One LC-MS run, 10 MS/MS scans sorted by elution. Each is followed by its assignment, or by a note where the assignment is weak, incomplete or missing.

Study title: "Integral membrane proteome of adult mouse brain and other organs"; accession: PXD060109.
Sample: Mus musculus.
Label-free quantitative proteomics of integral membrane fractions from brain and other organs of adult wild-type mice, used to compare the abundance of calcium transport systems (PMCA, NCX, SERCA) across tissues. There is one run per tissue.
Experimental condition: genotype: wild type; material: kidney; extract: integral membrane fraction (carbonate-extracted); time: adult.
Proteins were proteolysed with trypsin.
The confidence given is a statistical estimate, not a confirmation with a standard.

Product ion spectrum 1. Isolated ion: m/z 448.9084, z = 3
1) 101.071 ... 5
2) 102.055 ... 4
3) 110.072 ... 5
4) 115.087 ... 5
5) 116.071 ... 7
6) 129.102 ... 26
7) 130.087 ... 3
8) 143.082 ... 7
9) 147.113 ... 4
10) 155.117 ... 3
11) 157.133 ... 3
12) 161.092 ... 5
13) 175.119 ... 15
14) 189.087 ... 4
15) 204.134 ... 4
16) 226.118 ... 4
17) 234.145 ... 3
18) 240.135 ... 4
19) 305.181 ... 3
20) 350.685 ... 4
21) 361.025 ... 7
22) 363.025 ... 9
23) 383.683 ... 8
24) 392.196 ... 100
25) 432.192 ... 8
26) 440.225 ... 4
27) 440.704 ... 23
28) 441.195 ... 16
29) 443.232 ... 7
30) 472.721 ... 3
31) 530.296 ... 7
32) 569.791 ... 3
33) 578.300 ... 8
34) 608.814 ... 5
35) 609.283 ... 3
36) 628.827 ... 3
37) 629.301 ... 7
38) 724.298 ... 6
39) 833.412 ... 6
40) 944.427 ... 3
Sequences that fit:
* KAALQDEK(cam)EQK, probability 15%
* KAALQDEKE(cam)QK, probability 10%
* KAALQD(cam)EKEQK, probability 5%
Annotated peaks, taking the likeliest candidate: [(147.113, "y1"), (833.412, "y6"), (608.814, "y10²⁺"), (129.102, "y1-H2O"), (130.087, "y1-NH3"), (350.685, "y5-H2O²⁺"), (944.427, "y7-NH3"), (472.721, "y7-NH3²⁺"), (443.232, "precursor-NH3³⁺"), (101.071, "Imm-Q"), (102.055, "Imm-E")]

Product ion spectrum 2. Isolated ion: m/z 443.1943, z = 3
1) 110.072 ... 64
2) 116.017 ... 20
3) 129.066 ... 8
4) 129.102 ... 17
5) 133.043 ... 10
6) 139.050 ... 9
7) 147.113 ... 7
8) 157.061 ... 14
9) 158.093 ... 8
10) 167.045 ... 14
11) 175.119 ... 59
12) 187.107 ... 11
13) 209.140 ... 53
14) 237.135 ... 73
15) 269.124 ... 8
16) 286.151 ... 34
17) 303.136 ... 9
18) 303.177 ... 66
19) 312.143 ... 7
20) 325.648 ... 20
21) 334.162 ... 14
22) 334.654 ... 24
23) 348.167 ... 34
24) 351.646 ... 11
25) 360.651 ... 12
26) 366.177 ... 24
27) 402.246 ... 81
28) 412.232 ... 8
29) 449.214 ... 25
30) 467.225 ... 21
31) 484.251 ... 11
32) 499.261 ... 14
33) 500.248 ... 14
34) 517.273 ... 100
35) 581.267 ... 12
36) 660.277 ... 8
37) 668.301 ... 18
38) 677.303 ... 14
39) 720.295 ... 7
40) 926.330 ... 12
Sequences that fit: unknown

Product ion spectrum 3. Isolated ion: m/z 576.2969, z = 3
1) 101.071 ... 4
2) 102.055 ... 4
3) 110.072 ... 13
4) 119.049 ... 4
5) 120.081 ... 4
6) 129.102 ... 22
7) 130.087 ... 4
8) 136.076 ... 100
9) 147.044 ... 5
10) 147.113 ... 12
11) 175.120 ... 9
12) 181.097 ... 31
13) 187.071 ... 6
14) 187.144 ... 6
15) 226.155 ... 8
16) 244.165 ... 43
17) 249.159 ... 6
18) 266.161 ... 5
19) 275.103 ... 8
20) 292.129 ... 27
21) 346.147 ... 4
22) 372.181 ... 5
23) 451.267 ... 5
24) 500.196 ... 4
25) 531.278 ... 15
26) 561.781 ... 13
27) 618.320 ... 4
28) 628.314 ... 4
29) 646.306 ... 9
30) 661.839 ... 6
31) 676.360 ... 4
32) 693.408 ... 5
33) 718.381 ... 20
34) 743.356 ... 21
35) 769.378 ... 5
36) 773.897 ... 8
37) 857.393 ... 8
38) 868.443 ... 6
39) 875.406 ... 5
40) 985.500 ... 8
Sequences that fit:
* YQLSIHKNPN(deam)ASEPK, probability 99%
Annotated peaks: [(147.113, "y1"), (244.165, "y2"), (531.278, "y5"), (646.306, "y6"), (743.356, "y7"), (372.181, "y7²⁺"), (857.393, "y8"), (985.500, "y9"), (561.781, "y10²⁺"), (618.320, "y11²⁺"), (661.839, "y12²⁺"), (718.381, "y13²⁺"), (292.129, "b2"), (129.102, "y1-H2O"), (130.087, "y1-NH3"), (226.155, "y2-H2O"), (773.897, "y14-NH3²⁺"), (275.103, "b2-NH3"), (187.071, "int(N(deam)A)"), (266.161, "int(HK)"), (451.267, "int(LSIH)"), (500.196, "int(PN(deam)ASE)"), (101.071, "Imm-Q"), (102.055, "Imm-E"), (110.072, "Imm-H"), (136.076, "Imm-Y")]

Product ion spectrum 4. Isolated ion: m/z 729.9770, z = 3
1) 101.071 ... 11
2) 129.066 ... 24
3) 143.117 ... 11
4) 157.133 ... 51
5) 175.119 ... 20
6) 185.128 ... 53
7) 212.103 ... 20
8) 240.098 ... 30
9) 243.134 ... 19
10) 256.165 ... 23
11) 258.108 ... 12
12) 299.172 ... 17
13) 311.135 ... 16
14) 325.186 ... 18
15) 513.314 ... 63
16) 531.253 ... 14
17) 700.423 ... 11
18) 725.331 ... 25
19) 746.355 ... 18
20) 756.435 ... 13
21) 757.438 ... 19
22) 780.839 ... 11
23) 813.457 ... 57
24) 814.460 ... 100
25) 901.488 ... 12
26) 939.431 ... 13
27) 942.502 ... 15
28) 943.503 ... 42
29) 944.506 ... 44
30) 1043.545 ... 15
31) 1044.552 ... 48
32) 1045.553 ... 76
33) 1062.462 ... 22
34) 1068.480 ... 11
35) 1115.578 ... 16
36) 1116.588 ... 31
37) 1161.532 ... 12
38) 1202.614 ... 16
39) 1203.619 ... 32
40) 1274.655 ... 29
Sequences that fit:
* EQAGGDATENFEDVGHSTD(-h2o)AR, probability 15%
* EQAGGDATENFEDVGHST(-h2o)DAR, probability 15%
* EQAGGDATENFEDVGHS(-h2o)TDAR, probability 5%
Annotated peaks, taking the likeliest candidate: [(175.119, "y1"), (531.253, "y5"), (725.331, "y7"), (939.431, "y9"), (1068.480, "y10"), (258.108, "b2"), (240.098, "b2-H2O"), (311.135, "b3-H2O"), (101.071, "Imm-Q")]

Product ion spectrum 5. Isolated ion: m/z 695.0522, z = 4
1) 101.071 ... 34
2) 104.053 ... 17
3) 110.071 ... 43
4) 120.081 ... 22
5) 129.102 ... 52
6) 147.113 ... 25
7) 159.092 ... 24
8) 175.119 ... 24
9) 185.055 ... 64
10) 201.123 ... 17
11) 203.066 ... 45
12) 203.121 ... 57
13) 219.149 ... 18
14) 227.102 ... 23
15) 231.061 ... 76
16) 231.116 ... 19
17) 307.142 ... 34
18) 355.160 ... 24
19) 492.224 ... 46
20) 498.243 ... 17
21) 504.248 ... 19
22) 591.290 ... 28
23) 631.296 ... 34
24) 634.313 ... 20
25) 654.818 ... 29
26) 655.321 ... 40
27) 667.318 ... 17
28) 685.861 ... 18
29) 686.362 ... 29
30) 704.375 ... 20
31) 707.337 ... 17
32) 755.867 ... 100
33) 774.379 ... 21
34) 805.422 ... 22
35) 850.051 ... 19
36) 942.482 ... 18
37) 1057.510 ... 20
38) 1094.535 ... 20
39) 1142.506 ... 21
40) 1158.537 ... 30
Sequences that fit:
* DDAD(-h2o)WAHGDSSQPEQVDHTLVGQC(cam)K, probability 15%
* DDADWAHGD(-h2o)SSQPEQVDHTLVGQC(cam)K, probability 15%
* DDADWAHGDS(-h2o)SQPEQVDHTLVGQC(cam)K, probability 5%
* DDADWAHGDSS(-h2o)QPEQVDHTLVGQC(cam)K, probability 5%
Annotated peaks, taking the likeliest candidate: [(147.113, "y1"), (307.142, "y2"), (492.224, "y4"), (591.290, "y5"), (704.375, "y6"), (805.422, "y7"), (942.482, "y8"), (1057.510, "y9"), (707.337, "y12²⁺"), (755.867, "y13²⁺"), (504.248, "y13³⁺"), (231.061, "b2"), (129.102, "y1-H2O"), (634.313, "y11-NH3²⁺"), (203.066, "a2"), (227.102, "int(PE)"), (355.160, "int(QPE)"), (101.071, "Imm-Q"), (110.071, "Imm-H"), (159.092, "Imm-W")]

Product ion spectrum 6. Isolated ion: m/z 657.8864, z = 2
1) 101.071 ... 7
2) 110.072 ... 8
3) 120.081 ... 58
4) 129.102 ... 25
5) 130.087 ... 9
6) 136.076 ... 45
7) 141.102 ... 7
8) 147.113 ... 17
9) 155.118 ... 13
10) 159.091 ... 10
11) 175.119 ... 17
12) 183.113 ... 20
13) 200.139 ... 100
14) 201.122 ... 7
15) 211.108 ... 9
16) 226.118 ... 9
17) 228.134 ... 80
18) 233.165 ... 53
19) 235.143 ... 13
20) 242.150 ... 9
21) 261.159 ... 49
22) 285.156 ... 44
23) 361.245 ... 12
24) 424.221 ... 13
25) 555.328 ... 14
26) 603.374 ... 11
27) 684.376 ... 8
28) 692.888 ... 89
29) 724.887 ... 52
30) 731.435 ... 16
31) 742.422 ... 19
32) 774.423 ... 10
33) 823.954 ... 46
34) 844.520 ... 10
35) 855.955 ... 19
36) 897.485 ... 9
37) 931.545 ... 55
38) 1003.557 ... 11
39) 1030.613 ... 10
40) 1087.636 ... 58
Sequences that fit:
* NLGVSIQLQ(deam)TLK, probability 85%
* NLGVSIQ(deam)LQTLK, probability 15%
Annotated peaks, taking the likeliest candidate: [(147.113, "y1"), (361.245, "y3"), (603.374, "y5"), (731.435, "y6"), (844.520, "y7"), (931.545, "y8"), (1030.613, "y9"), (1087.636, "y10"), (228.134, "b2"), (285.156, "b3"), (129.102, "y1-H2O"), (130.087, "y1-NH3"), (211.108, "b2-NH3"), (200.139, "a2"), (183.113, "int(SI-H2O)"), (201.122, "int(SI)"), (242.150, "int(IQ)"), (101.071, "Imm-Q")]

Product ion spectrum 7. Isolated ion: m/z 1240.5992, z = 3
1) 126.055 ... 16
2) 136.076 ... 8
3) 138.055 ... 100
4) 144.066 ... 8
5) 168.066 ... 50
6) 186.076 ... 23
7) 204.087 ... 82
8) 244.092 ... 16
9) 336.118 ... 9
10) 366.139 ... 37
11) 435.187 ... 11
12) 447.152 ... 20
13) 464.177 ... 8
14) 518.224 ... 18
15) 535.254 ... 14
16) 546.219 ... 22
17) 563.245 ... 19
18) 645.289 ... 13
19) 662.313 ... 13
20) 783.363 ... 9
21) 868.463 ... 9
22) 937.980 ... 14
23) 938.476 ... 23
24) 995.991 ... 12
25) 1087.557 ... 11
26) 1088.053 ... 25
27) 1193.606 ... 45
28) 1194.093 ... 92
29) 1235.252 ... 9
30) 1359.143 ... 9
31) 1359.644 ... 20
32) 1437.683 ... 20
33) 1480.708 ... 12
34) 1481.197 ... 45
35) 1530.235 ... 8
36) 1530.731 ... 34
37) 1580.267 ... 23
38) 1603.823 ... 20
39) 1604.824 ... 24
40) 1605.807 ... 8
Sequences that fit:
* QDYGVVVSGVSEDPDLANRN(deam)GPYSFALGPNPTVQR, probability 55%
Annotated peaks: [(868.463, "y8"), (1603.823, "y15"), (937.980, "y17²⁺"), (244.092, "b2"), (464.177, "b4"), (563.245, "b5"), (662.313, "b6"), (447.152, "b4-NH3"), (546.219, "b5-NH3"), (645.289, "b6-NH3"), (535.254, "a5"), (136.076, "Imm-Y"), (938.476, "y17²⁺ isotope"), (1604.824, "y15 isotope")]

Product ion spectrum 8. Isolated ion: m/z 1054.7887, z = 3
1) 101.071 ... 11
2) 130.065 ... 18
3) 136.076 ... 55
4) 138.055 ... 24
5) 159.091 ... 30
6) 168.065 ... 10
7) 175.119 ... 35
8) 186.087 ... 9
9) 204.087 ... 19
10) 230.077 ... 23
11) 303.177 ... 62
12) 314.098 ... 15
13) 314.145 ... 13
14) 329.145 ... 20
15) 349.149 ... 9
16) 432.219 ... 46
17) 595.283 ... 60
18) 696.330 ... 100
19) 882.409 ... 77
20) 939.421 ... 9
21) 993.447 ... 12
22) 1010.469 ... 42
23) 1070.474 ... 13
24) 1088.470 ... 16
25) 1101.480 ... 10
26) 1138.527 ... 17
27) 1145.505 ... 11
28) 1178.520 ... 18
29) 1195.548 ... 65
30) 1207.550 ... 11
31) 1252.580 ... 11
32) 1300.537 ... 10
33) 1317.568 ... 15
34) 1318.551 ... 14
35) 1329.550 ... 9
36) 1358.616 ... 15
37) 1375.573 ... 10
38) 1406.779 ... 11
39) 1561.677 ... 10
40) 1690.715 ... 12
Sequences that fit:
* ETWDDRWVNDVED(cam)SYGQQWTYEQR, probability 20%
* ETWDDRWVNDVE(cam)DSYGQQWTYEQR, probability 15%
Annotated peaks, taking the likeliest candidate: [(175.119, "y1"), (303.177, "y2"), (432.219, "y3"), (595.283, "y4"), (696.330, "y5"), (882.409, "y6"), (1010.469, "y7"), (1138.527, "y8"), (1195.548, "y9"), (1358.616, "y10"), (1088.470, "b8"), (993.447, "y7-NH3"), (1178.520, "y9-NH3"), (1070.474, "b8-H2O"), (186.087, "int(GQ)"), (230.077, "int(ND)"), (314.145, "int(GQQ)"), (329.145, "int(VND)"), (349.149, "int(YGQ)"), (101.071, "Imm-Q"), (136.076, "Imm-Y"), (159.091, "Imm-W")]

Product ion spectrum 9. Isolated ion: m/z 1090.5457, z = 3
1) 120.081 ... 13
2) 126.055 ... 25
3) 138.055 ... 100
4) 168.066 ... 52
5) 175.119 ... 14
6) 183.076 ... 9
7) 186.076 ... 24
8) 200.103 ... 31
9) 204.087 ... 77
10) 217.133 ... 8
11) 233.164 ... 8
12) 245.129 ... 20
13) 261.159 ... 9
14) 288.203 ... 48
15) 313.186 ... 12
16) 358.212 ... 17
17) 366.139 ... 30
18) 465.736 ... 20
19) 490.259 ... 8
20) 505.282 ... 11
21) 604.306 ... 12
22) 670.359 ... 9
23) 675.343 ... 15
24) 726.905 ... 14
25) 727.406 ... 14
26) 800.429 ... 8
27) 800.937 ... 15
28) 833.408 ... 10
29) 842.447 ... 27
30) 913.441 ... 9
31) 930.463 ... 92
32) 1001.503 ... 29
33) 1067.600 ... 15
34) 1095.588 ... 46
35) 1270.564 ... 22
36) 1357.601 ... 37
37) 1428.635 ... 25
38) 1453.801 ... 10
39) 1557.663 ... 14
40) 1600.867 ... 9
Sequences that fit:
* AQLSQGTRPGVPFLFLEASD(-h2o)GDAPGTANSDLR, probability 45%
* AQLSQGTRPGVPFLFLEASDGD(-h2o)APGTANSDLR, probability 45%
Annotated peaks, taking the likeliest candidate: [(175.119, "y1"), (288.203, "y2"), (490.259, "y4"), (604.306, "y5"), (675.343, "y6"), (833.408, "y8"), (930.463, "y9"), (465.736, "y9²⁺"), (1001.503, "y10"), (1270.564, "y13"), (1357.601, "y14"), (1428.635, "y15"), (1557.663, "y16"), (200.103, "b2"), (313.186, "b3"), (842.447, "b8"), (1095.588, "b11"), (670.359, "b13²⁺"), (726.905, "b14²⁺"), (800.429, "b15²⁺"), (913.441, "y9-NH3"), (183.076, "b2-NH3"), (1067.600, "a11"), (217.133, "int(PF-CO)"), (233.164, "int(FL-CO)"), (245.129, "int(PF)"), (261.159, "int(FL)"), (358.212, "int(PFL)"), (505.282, "int(PFLF)"), (120.081, "Imm-F"), (727.406, "b14²⁺ isotope"), (800.937, "b15²⁺ isotope")]

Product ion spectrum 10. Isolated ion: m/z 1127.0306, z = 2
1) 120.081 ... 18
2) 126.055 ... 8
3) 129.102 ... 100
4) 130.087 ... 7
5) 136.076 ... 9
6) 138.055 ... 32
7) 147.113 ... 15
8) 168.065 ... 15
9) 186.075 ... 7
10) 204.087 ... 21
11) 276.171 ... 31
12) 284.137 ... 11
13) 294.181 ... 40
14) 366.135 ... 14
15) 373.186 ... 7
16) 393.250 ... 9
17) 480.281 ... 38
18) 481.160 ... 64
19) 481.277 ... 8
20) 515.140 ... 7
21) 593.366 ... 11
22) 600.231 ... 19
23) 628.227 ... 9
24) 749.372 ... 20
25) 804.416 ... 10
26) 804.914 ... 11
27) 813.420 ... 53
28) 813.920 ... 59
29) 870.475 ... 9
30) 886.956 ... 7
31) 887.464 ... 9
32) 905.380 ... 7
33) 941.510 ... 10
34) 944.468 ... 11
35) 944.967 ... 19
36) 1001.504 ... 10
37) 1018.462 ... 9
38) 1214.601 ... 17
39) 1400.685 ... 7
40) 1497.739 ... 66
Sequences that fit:
* TC(triox)IDFKPWSGEANYISVFK, probability 85%
Annotated peaks: [(147.113, "y1"), (294.181, "y2"), (393.250, "y3"), (480.281, "y4"), (593.366, "y5"), (870.475, "y7"), (941.510, "y8"), (1214.601, "y11"), (1400.685, "y12"), (1497.739, "y13"), (749.372, "y13²⁺"), (813.420, "y14²⁺"), (886.956, "y15²⁺"), (944.468, "y16²⁺"), (366.135, "b3"), (481.160, "b4"), (628.227, "b5"), (129.102, "y1-H2O"), (130.087, "y1-NH3"), (276.171, "y2-H2O"), (804.416, "y14-H2O²⁺"), (804.914, "y14-NH3²⁺"), (600.231, "a5"), (120.081, "Imm-F"), (136.076, "Imm-Y"), (813.920, "y14²⁺ isotope"), (887.464, "y15²⁺ isotope"), (944.967, "y16²⁺ isotope")]